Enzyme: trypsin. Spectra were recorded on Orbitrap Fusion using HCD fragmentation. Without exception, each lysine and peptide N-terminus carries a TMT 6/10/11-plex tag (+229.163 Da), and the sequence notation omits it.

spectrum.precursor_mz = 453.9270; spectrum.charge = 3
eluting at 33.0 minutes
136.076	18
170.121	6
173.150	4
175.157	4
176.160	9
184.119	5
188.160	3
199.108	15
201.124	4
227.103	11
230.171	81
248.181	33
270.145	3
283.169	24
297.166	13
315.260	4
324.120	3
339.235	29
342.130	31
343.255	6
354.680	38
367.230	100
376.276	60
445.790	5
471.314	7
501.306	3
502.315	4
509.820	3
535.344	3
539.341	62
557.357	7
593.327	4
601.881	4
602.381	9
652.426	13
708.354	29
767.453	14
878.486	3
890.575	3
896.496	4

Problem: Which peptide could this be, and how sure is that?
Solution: HPEDLYK (confidence 0.99)

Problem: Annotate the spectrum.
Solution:
y1	376.276
y2	539.341
y3	652.426
y4	767.453
y5	896.496
b1	367.230
b1(2+)	184.119
b3	593.327
b3(2+)	297.166
b4	708.354
b4(2+)	354.680
y5-18	878.486
a1	339.235
int. PE-28	199.108
int. PE	227.103
int. PED-18	324.120
int. PED	342.130
imm Y	136.076
whole tag	230.171

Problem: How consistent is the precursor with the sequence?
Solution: m/z (calc) = 453.9273; error = -0.6 ppm.

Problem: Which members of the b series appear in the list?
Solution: b1, b3 and b4.

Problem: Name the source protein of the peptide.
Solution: LD23856p (FBgn 33734, Q7K4T8), residues 229 to 235.